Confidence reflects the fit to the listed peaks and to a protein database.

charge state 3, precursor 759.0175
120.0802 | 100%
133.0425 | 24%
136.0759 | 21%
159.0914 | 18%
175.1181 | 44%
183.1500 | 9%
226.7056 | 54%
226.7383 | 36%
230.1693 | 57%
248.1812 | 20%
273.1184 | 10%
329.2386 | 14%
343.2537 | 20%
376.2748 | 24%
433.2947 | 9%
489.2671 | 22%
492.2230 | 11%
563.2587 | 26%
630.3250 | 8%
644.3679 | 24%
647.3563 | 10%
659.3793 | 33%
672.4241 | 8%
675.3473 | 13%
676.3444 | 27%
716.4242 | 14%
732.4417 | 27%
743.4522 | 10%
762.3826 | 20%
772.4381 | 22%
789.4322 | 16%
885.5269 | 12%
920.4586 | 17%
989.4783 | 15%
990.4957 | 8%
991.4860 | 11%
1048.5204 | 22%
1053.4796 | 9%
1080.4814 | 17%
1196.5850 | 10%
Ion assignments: 175.1181: y1+; 492.2230: y4+; 563.2587: y5+; 676.3444: y6+; 789.4322: y7+; 991.4860: y9+; 1048.5204: y10+; 329.2386: b1+; 489.2671: b2+; 675.3473: b3+; 762.3826: b4+; 920.4586: b6+; 1080.4814: b7+; 273.1184: y2-NH3+; 647.3563: a3+; 120.0802: imm(F); 133.0425: imm(C(cam)); 159.0914: imm(W); 230.1693: whole tag
Candidate sequences:
#1 [+229.1629]-VC[+57.0215]WSTGC[+57.0215]FGSDILAAMDR - 0.99
Modifications: a TMT 6/10/11-plex tag on the N-terminus, carbamidomethylation on C2 and carbamidomethylation on C7; Chemical formula: C94[13C]4H152N25[15N]O30S3; Precursor mass error: -5.6 ppm; Share of listed intensity explained: 55%; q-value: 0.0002; Measured neutral mass: 2274.031 Da

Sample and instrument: Derived from Arabidopsis thaliana. Sample details: material: whole seedlings. Peptides were generated by digestion with trypsin. Instrument: Q Exactive, HCD.